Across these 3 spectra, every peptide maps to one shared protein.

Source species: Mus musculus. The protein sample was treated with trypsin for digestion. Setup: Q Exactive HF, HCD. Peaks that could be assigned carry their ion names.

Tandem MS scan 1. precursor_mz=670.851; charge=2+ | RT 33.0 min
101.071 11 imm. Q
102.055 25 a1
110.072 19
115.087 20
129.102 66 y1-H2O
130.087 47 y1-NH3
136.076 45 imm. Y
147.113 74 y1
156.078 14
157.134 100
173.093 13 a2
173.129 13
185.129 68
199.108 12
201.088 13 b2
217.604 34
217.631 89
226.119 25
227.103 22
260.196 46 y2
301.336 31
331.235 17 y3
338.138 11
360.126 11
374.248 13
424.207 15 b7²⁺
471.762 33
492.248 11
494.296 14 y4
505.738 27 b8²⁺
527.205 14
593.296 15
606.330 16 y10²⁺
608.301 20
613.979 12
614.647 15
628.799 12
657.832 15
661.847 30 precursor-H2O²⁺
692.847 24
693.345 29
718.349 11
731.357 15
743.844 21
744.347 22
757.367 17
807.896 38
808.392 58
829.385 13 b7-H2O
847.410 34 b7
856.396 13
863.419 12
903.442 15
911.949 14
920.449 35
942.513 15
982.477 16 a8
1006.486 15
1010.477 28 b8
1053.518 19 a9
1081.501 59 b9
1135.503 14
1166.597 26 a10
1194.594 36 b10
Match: EAAQRYQYALK (confidence 0.99)

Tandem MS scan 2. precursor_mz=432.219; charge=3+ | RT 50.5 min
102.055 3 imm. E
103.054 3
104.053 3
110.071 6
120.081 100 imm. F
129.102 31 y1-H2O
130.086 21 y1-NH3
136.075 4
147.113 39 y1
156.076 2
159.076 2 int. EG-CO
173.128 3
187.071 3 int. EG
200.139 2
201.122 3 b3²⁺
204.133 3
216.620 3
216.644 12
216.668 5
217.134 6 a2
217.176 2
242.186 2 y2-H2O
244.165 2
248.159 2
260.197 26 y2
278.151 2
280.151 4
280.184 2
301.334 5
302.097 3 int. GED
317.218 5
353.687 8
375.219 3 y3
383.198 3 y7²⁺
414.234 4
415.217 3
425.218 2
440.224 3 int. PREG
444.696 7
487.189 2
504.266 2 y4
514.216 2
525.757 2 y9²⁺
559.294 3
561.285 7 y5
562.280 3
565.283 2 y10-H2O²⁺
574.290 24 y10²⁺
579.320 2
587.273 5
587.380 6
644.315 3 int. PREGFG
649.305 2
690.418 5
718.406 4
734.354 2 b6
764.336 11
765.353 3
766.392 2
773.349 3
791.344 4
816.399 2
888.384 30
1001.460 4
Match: FPREGFGEDLK (confidence 0.99)

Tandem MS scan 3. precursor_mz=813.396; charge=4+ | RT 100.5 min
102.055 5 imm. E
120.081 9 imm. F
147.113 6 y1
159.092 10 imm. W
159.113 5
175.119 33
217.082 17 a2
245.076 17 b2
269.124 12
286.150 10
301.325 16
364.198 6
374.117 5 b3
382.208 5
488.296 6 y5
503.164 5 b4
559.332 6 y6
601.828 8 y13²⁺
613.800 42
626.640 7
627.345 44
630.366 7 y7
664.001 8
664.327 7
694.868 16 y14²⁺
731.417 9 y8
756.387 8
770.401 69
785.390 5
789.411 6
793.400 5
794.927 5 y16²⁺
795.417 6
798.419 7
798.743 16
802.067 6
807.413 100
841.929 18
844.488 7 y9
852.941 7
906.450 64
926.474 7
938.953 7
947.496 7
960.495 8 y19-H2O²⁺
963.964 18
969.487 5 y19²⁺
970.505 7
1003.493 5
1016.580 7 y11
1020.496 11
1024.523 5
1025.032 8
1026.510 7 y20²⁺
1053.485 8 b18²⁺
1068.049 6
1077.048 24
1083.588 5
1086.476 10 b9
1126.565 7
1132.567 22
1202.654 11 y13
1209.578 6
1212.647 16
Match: DEEEVERAQINSFDSLWGETALTAAAGRGK (confidence 0.99)

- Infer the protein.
  Protein TANC2 (Tanc2, A2A690).